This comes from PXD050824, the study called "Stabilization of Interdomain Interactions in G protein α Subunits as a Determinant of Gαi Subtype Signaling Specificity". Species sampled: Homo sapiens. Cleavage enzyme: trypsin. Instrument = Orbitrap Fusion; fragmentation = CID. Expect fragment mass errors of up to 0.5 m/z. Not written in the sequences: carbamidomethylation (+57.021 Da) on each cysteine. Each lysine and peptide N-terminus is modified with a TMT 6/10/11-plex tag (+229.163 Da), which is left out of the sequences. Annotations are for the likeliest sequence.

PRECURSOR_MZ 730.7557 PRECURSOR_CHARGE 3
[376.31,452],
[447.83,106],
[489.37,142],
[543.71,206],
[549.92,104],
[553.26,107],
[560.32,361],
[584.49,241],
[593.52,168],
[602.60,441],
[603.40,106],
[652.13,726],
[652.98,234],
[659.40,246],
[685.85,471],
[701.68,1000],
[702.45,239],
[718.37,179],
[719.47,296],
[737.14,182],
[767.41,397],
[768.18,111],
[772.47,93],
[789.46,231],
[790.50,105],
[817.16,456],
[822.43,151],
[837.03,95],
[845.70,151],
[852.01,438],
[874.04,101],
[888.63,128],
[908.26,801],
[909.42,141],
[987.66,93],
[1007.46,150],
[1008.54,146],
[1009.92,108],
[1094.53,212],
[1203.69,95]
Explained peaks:
376.31: y1 +K
489.37: y2 +I
718.37: y4 +ND
789.46: y5 +A
888.63: y6 +V
987.66: y7 +V
553.26: b8++
1203.69: b9 +V
602.60: b9++
652.13: b10++ +V
701.68: b11++ +V
737.14: b12++ +A
908.26: b15++ +NDI
772.47: y5-NH3
593.52: b9-H2O++
543.71: y8++ or b8-H2O++
790.50: y5 isotope
Matches:
#1 FQADLQTAVVVANDIK (0.90)
Mods: only the fixed ones
Formula: C93[13C]8H166N22[15N]2O29
Calculated monoisotopic mass: 2189.2462 Da
Intensity explained: 50%
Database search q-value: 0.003
Taxon: Homo sapiens
Precursor neutral mass: 2189.245 Da